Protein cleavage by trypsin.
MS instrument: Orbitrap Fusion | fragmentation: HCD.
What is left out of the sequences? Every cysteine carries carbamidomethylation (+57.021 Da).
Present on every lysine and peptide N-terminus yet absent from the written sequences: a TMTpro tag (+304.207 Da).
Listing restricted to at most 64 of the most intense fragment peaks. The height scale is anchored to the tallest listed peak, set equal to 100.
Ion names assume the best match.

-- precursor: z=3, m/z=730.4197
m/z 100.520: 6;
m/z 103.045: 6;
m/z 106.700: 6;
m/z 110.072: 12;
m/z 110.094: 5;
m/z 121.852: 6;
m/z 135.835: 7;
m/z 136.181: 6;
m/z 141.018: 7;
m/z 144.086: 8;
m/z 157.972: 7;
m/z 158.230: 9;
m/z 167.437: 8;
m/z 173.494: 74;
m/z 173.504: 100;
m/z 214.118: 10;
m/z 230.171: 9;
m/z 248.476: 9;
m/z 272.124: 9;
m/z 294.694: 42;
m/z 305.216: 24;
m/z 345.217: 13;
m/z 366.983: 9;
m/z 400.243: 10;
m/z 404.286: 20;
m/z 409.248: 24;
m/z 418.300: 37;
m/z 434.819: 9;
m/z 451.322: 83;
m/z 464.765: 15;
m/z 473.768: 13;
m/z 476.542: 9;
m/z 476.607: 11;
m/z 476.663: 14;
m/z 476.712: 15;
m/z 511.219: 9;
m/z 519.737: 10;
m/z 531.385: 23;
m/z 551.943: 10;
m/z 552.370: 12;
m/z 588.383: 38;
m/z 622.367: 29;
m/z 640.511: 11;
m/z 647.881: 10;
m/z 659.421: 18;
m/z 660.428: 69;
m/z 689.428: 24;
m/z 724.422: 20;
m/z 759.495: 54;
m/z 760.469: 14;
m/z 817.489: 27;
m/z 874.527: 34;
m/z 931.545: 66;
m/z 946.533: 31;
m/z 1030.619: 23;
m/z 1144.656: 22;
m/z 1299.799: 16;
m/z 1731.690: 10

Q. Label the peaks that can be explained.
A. 451.322 [y1 +K]; 588.383 [y2 +H]; 294.694 [y2++]; 689.428 [y3 +T]; 345.217 [y3++]; 760.469 [y4 +A]; 817.489 [y5 +G]; 409.248 [y5++]; 946.533 [y6 +E]; 473.768 [y6++]; 418.300 [b1 +I]; 531.385 [b2 +L]; 660.428 [b3 +E]; 759.495 [b4 +V]; 874.527 [b5 +N[Deamidated]]; 931.545 [b6 +G]; 1030.619 [b7 +V]; 1144.656 [b8 +N]; 400.243 [y5-H2O++]; 464.765 [y6-H2O++]; 724.422 [precursor-H2O+++]; 214.118 [internal-VN]; 272.124 [internal-VN[Deamidated]G]; 110.072 [imm. H]; 305.216 [cleaved tag]

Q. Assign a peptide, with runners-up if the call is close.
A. ILEVN[Deamidated]GVNVEGATHK
Estimated probability: 0.99

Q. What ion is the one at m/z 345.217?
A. The ion y3++ gives the peak at m/z 345.217; it corresponds to the last 3 residues (THK), charge 2+.

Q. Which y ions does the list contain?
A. y1, y2, y3, y4, y5 and y6.